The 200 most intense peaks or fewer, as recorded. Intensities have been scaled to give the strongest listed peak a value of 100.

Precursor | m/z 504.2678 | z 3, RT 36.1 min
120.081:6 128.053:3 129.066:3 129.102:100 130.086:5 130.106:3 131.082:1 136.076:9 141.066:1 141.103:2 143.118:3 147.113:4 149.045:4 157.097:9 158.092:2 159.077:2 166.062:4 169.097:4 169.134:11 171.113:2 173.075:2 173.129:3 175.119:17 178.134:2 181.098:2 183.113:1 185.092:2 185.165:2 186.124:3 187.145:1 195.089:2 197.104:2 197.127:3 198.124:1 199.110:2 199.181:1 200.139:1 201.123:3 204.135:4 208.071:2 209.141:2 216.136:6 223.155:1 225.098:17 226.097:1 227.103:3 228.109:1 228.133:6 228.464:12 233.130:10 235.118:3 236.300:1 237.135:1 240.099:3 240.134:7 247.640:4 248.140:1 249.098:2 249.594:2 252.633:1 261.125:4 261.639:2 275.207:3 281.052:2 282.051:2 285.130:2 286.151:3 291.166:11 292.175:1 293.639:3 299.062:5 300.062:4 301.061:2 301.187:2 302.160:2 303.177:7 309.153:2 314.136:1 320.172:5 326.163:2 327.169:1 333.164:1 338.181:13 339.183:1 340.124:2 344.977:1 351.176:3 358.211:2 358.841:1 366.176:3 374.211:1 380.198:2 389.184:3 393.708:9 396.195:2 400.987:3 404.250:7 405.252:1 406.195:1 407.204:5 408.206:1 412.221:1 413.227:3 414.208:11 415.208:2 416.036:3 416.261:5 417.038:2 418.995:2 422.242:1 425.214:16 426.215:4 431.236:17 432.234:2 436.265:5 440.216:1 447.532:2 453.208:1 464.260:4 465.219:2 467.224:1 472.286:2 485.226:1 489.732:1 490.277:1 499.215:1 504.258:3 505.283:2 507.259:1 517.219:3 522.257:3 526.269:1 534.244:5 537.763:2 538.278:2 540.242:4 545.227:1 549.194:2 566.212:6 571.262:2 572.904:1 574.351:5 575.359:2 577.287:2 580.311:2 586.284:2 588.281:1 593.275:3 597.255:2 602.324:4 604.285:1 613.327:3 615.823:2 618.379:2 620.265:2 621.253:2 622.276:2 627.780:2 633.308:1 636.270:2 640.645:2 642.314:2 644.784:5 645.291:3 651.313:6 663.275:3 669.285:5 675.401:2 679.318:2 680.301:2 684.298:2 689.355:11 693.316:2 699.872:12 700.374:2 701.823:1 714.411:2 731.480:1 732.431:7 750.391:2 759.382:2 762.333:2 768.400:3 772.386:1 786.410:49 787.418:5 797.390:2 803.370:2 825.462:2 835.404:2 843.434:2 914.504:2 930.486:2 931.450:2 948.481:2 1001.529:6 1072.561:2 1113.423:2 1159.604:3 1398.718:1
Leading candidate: SHLSPEQGTGIISGK (99%)
Elemental formula: C64H107N19O23; Calculated mass: 1509.7787 Da; Explained intensity: 30%; Protein: Zinc finger and BTB domain-containing protein 8A (ZBTB8A, Q96BR9); Organism: Homo sapiens; Measured neutral mass: 1509.782 Da
Peak labels: [(129.102, "y(1)-H2O"), (225.098, "b(2)"), (425.214, "b(4)"), (338.181, "b(3)"), (291.166, "y(3)"), (732.431, "y(8)"), (404.250, "y(4)"), (651.313, "b(6)"), (320.172, "b(3)-H2O"), (574.351, "y(6)"), (407.204, "b(4)-H2O"), (130.086, "y(1)-NH3"), (147.113, "y(1)"), (204.135, "y(2)"), (426.215, "b(4) iso1"), (522.257, "b(5)"), (130.106, "y(1)-H2O iso1"), (186.124, "y(2)-H2O"), (762.333, "b(7)-NH3"), (197.104, "a(2)"), (326.163, "b(6)++"), (714.411, "y(8)-H2O"), (261.639, "b(5)++"), (575.359, "y(6) iso1"), (675.401, "y(7)"), (633.308, "b(6)-H2O"), (339.183, "b(3) iso1"), (405.252, "y(4) iso1"), (252.633, "b(5)-H2O++"), (408.206, "b(4)-H2O iso1")]

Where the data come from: Sample origin: Homo sapiens. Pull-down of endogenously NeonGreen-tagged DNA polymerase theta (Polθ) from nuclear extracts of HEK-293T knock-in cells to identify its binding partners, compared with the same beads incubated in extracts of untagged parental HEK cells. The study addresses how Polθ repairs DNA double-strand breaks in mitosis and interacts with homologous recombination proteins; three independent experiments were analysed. Sample conditions: strain: HEK-293T; material: nuclear extract; extract: mNeonGreen-Trap immunoprecipitation. Proteins were digested with trypsin. The instrument in this experiment was Orbitrap Exploris 480; ions were fragmented by HCD.